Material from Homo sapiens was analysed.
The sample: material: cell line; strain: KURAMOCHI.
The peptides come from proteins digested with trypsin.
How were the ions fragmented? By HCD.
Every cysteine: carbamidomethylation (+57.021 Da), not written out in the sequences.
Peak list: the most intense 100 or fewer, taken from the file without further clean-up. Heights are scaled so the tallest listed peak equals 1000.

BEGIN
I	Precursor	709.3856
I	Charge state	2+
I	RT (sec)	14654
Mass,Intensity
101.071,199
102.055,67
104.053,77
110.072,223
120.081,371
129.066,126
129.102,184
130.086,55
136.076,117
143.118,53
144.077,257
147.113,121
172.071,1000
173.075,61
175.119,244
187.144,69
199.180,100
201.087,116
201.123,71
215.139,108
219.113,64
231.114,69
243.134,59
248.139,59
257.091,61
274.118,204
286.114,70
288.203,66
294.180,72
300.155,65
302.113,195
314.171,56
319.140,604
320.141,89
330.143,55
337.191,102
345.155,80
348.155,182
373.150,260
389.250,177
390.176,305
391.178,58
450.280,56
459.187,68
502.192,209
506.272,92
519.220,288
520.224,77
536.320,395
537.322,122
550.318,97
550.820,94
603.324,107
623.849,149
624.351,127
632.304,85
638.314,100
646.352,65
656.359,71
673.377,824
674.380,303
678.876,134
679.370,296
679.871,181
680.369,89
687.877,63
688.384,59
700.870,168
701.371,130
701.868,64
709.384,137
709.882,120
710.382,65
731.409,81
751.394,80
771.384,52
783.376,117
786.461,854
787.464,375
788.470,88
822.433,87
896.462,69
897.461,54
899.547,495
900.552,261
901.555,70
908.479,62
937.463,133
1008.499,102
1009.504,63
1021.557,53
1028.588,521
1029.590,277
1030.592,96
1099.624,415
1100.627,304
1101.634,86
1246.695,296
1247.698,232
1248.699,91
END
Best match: (+43.01)-QFAEILHFTLR, probability 0.99
Mods: carbamylation on the N-terminus | Calculated mass: 1416.7514 Da | Mass error: +3.7 ppm | Matched intensity: 77% | Protein: CYFIP-related Rac1 interactor B (CYRIB, Q9NUQ9) | Taxon: Homo sapiens | Neutral mass: 1416.757 Da
Assignments:
imm Q: 101.071
imm E: 102.055
imm H: 110.072
imm F: 120.081
a1: 144.077
b1: 172.071
b1 M+1: 173.075
y1: 175.119
internal TL-CO: 187.144
internal AE: 201.087
internal TL: 215.139
internal FA: 219.113
internal EI: 243.134
y2: 288.203
b2-NH3: 302.113
internal AEI: 314.171
b2: 319.140
b2 M+1: 320.141
internal FAE-H2O: 330.143
y5^2+: 337.191
internal FAE: 348.155
b3-NH3: 373.150
y3: 389.250
b3: 390.176
b3 M+1: 391.178
y7^2+: 450.280
b4-NH3: 502.192
b4: 519.220
b4 M+1: 520.224
y4: 536.320
y4 M+1: 537.322
y9^2+: 550.318
y9^2+ M+1: 550.820
y10^2+: 623.849
y10^2+ M+1: 624.351
b5: 632.304
y5: 673.377
y5 M+1: 674.380
prec-NH3^2+: 700.870
prec-NH3^2+ M+1: 701.371
prec-NH3^2+ M+2: 701.868
prec^2+: 709.384
prec^2+ M+1: 709.882
prec^2+ M+2: 710.382
y6: 786.461
y6 M+1: 787.464
y6 M+2: 788.470
y7: 899.547
y7 M+1: 900.552
y7 M+2: 901.555
y8: 1028.588
y8 M+1: 1029.590
y8 M+2: 1030.592
y9: 1099.624
y9 M+1: 1100.627
y9 M+2: 1101.634
y10: 1246.695
y10 M+1: 1247.698
y10 M+2: 1248.699